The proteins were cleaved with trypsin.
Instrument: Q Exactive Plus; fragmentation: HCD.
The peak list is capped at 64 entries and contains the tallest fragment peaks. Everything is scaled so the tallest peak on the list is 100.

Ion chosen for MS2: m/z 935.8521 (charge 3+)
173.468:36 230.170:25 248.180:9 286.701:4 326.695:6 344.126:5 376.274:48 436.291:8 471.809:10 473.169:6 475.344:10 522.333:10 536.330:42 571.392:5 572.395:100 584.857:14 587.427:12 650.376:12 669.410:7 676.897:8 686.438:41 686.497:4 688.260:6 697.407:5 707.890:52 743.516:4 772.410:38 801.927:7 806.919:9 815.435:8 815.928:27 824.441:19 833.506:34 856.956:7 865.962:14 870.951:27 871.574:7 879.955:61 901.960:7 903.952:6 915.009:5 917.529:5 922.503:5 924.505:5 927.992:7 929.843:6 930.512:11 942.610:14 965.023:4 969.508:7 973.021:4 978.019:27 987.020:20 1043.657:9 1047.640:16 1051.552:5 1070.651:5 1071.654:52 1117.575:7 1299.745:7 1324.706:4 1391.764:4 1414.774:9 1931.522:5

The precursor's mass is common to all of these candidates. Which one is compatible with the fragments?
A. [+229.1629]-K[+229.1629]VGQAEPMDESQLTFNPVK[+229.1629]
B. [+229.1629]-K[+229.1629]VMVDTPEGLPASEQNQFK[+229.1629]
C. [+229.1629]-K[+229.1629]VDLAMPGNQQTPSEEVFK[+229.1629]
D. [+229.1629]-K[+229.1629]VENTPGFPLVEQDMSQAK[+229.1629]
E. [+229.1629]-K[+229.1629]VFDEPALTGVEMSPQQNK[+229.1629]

Answer: A ([+229.1629]-K[+229.1629]VGQAEPMDESQLTFNPVK[+229.1629]). b and y ions matched: 27 for A, 3 for B, 3 for C, 3 for D and 4 for E.

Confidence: 0.99
Peak labels:
| m/z | ion |
|---|---|
| 230.170 | tag ion |
| 286.701 | y(3)++ |
| 344.126 | int PMD |
| 376.274 | y(1) |
| 436.291 | b(4)++ |
| 471.809 | b(5)++ |
| 473.169 | int EPMD |
| 475.344 | y(2) |
| 536.330 | b(6)++ |
| 572.395 | y(3) |
| 584.857 | b(7)++ |
| 587.427 | b(1) |
| 650.376 | b(8)++ |
| 669.410 | y(4)-NH3 |
| 686.438 | y(4) |
| 686.497 | b(2) |
| 688.260 | int PMDESQ |
| 707.890 | b(9)++ |
| 743.516 | b(3) |
| 772.410 | b(10)++ |
| 806.919 | b(11)-H2O++ |
| 815.928 | b(11)++ |
| 833.506 | y(5) |
| 870.951 | b(12)-H2O++ |
| 871.574 | b(4) |
| 879.955 | b(12)++ |
| 917.529 | y(6)-NH3 |
| 927.992 | b(13)-NH3++ |
| 929.843 | precursor-H2O+++ |
| 942.610 | b(5) |
| 978.019 | b(14)-H2O++ |
| 987.020 | b(14)++ |
| 1043.657 | a(6) |
| 1047.640 | y(7) |
| 1051.552 | b(15)-H2O++ |
| 1071.654 | b(6) |
| 1117.575 | b(16)++ |
| 1299.745 | b(8) |
| 1391.764 | y(10) |
| 1414.774 | b(9) |